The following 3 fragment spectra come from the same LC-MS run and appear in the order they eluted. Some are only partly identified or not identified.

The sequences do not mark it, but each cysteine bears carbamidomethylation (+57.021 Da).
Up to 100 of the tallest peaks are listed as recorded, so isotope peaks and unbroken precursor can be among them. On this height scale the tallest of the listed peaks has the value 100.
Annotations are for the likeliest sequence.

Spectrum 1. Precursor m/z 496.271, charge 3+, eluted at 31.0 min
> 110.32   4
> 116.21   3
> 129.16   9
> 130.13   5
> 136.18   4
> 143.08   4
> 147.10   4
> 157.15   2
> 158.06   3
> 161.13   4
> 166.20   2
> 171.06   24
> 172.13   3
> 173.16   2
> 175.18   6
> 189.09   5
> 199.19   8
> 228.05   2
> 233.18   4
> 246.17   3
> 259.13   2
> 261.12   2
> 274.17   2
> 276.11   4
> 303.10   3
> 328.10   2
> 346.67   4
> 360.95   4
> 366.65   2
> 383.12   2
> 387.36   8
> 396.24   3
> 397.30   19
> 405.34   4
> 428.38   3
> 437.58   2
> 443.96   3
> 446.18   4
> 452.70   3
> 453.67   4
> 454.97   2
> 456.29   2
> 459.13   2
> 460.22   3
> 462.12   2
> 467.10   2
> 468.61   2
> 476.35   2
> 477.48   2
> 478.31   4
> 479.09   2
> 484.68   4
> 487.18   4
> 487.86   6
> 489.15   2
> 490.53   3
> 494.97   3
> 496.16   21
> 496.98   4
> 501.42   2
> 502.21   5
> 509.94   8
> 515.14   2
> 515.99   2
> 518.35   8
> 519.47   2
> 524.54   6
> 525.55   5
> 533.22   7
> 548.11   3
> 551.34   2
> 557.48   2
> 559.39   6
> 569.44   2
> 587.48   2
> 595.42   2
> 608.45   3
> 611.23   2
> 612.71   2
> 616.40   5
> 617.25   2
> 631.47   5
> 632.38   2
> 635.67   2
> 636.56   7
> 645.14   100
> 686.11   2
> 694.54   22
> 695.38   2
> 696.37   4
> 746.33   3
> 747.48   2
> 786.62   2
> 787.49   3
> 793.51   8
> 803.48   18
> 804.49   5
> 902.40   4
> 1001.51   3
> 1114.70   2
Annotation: y1 +R (175.18) | y3 +LV (387.36) | y4 +D (502.21) | y9^2 (509.94) | y10^2 +V (559.39) | y11^2 +N (616.40) | y12^2 +G (645.14) | y13^2 +V (694.54) | b2 +VV (199.19) | a2 (171.06)
ID: VVGNVSTRGDDLVR
Reliability: 99%

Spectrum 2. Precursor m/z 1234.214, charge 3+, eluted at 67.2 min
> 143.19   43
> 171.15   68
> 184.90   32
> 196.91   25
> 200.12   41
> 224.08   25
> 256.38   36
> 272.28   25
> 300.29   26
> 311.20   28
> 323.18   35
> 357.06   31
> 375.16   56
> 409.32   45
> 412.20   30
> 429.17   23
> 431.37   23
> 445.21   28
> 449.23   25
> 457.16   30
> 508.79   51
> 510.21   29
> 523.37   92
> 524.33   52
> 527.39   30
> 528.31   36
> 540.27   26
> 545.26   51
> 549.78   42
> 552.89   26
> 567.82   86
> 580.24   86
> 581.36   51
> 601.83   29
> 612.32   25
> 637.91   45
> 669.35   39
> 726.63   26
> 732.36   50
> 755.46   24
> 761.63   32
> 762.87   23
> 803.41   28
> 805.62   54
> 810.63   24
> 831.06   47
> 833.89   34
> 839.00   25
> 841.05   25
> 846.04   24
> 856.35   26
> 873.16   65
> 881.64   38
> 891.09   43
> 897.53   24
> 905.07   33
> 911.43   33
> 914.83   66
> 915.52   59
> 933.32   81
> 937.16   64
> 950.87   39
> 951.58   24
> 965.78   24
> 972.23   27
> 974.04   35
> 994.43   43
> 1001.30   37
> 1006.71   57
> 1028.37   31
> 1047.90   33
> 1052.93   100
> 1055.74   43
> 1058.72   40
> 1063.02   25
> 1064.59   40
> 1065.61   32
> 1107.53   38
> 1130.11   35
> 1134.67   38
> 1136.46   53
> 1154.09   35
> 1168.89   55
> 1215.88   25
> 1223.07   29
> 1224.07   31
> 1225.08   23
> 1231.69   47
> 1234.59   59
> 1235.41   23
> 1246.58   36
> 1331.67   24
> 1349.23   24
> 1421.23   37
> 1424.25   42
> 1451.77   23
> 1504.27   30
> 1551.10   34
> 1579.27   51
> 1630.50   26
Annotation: no ion series assigned
ID: not identified

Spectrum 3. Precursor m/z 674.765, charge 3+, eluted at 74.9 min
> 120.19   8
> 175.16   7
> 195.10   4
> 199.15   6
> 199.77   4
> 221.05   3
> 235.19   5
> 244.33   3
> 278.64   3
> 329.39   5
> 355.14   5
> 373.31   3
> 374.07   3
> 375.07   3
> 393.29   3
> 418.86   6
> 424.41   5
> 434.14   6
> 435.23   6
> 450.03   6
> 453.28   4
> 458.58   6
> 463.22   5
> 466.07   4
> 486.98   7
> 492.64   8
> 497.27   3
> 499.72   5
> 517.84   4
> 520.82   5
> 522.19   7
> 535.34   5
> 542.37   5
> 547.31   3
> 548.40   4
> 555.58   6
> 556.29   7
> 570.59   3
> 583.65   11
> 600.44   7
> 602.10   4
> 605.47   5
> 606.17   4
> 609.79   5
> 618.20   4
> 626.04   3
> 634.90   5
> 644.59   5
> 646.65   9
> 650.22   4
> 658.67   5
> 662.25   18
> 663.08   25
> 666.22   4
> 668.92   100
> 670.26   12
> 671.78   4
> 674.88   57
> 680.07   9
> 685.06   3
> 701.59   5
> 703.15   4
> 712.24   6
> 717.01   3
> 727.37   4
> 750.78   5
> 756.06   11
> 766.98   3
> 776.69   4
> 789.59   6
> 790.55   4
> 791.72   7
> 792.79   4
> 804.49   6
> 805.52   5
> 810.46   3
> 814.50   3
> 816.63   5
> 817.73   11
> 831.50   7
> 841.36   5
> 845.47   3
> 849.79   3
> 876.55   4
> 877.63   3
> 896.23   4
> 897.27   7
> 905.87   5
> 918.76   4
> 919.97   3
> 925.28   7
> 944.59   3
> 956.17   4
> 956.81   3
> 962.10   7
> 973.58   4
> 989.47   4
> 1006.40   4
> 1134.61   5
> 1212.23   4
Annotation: no ion series assigned
ID: no confident match

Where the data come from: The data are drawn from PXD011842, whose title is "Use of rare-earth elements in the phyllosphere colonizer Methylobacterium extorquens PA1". Species of origin: Methylorubrum extorquens PA1. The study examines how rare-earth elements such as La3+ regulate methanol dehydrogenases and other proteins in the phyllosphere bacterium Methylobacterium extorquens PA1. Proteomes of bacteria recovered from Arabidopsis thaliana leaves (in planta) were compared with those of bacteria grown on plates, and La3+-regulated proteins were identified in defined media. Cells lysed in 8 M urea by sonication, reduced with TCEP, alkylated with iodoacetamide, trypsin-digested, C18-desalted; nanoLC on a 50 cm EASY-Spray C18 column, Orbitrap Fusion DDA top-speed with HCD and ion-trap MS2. Sample conditions: strain: PA1; material: bacterial cells; setting: in planta (Arabidopsis thaliana phyllosphere). Enzymatic digestion was performed using trypsin. Acquisition details: instrument Orbitrap Fusion, fragmentation HCD. Fragment masses are of low resolution, good to about 0.5 m/z.